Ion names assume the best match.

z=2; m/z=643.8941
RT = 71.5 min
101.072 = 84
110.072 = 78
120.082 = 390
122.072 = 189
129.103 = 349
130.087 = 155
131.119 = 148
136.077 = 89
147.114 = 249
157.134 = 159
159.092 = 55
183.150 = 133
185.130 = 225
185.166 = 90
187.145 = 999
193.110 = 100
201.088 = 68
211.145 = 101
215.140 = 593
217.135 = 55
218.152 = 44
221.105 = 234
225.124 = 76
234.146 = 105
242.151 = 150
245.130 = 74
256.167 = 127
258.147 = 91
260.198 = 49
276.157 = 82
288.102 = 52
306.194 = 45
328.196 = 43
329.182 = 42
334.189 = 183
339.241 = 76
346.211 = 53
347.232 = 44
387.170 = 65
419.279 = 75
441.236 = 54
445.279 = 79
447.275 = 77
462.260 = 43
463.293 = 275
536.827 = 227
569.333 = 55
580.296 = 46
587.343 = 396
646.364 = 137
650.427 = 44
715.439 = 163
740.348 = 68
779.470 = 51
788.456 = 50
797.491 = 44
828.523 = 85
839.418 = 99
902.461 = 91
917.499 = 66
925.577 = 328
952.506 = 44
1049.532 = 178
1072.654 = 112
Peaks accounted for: Imm-F = 120.082, y1-18 = 129.103, y1-17 = 130.087, y1 = 147.114, int(PI-28) = 183.150, a2 = 187.145, int(PI) = 211.145, b2 = 215.140, int(FP-28) = 217.135, int(FP) = 245.130, y2-18 = 258.147, y2 = 276.157, int(PIK) = 339.241, int(PTIE) = 441.236, y8^2 = 463.293, y9^2 = 536.827, y5-18 = 569.333, y5 = 587.343, int(PIKPTI) = 650.427, y6 = 715.439, b7 = 797.491, y7 = 828.523, y8 = 925.577, y9 = 1072.654
Potential peptides:
- TIFPIKPTIEK (prob. 0.99)
PTMs: none | Molecular formula: C62H103N13O16 | Monoisotopic mass: 1285.7646 Da | Share of listed intensity explained: 58% | Bonds covered: 8 of 10 | Stretches of unproven order: T1-I2, T8-I9

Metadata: Source organism: Candida albicans. Experimental condition: material: isolated mitochondria; extract: FASP trypsin digest. Enzyme used for proteolysis: trypsin. The peptide ions were fragmented by HCD; the mass spectrometer was LTQ Orbitrap Elite.